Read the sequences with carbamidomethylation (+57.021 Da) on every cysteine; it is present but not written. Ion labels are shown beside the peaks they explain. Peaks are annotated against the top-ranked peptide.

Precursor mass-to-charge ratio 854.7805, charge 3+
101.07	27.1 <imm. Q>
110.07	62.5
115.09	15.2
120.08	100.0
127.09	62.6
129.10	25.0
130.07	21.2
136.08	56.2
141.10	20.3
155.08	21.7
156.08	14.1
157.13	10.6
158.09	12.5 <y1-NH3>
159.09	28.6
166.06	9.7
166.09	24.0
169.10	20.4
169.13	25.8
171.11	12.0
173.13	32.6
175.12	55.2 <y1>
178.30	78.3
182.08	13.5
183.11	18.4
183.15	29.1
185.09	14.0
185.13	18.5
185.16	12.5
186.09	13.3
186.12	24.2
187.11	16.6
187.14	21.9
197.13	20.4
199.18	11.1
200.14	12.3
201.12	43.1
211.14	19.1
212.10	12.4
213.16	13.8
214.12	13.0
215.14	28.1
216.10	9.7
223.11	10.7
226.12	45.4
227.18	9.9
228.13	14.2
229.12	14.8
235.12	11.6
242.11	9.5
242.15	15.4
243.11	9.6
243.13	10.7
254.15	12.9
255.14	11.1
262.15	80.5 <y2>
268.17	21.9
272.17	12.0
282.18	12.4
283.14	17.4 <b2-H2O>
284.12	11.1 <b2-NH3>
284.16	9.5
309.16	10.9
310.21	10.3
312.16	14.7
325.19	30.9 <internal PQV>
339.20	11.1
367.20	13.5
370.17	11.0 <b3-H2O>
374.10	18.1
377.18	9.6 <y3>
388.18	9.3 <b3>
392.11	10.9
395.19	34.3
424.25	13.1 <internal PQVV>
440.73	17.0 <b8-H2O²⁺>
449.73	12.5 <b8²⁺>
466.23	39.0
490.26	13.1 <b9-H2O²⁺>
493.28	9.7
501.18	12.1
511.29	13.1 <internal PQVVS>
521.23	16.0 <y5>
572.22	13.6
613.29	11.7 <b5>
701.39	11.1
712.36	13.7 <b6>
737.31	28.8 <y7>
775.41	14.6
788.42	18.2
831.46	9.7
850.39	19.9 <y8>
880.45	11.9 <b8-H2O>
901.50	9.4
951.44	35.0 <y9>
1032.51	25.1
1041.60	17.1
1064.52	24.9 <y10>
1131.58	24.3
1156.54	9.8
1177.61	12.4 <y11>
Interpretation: EK[+43.0058]SPQVVSVISSTLITLSEGSDSR
Estimated confidence: 50%
Alternatives: [+43.0058]-EKSPQVVSVISSTLITLSEGSDSR (confidence 40%)
Neutral mass: 2561.320 Da

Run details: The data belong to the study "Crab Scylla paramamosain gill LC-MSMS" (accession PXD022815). Material from Scylla paramamosain was analysed. Proteolysis was carried out with trypsin. Instrument: Orbitrap Fusion Lumos (fragmentation by HCD).